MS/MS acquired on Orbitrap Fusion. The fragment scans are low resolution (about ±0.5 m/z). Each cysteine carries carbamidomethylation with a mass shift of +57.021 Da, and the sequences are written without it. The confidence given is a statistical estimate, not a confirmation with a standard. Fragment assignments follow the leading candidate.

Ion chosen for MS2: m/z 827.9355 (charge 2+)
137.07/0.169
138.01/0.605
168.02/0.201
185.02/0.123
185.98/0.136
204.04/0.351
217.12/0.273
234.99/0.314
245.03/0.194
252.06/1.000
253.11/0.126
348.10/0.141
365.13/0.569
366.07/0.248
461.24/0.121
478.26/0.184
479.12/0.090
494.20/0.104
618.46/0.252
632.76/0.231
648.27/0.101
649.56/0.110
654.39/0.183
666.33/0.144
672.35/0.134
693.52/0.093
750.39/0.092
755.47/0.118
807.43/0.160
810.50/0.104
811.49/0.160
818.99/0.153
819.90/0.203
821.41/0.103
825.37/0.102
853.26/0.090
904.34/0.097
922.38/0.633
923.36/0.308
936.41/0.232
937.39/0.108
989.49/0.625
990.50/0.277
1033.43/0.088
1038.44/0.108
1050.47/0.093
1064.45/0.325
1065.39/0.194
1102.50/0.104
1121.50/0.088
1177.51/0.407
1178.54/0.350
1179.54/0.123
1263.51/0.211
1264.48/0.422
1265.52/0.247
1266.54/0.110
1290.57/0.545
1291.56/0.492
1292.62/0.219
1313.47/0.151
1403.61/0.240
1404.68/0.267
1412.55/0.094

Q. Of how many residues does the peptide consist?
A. Peptide length = 14 residues.

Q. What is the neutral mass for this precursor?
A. Result 1653.856 Da; calc: (m/z − 1.00728) × 2.

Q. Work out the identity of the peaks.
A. y1 +R[Label:13C(6)15N(4)] at 185.02 | y4 +HAT at 494.20 | y7 +NAQ at 807.43 | y8 +E at 936.41 | y9 +Q at 1064.45 | y10 +L at 1177.51 | y11 +I at 1290.57 | y12 +I at 1403.61 | b2 +NH at 252.06 | b3 +I at 365.13 | b4 +I at 478.26 | b9 at 1033.43 | y1-NH3 at 168.02 | b2-NH3 at 234.99 | b3-NH3 at 348.10 | b4-NH3 at 461.24 | p-H2O²⁺ at 818.99 | y8 isotope at 937.39 | y9 isotope at 1065.39 | y10 isotope at 1178.54 | y11 isotope at 1291.56

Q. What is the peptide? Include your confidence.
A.
* NHIILQENAQHATR[Label:13C(6)15N(4)], probability 99%

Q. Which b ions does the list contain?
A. b2, b3, b4 and b9.

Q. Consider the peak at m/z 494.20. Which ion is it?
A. The identity of the m/z 494.20 peak is y4: the last 4 residues (HATR), charge 1+.

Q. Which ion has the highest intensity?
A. m/z 252.06 represents b2, namely the first 2 residues (NH), charge 1+.

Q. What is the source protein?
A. CWF19-like protein 1 (CWF19L1, Q69YN2), residues 209 to 222.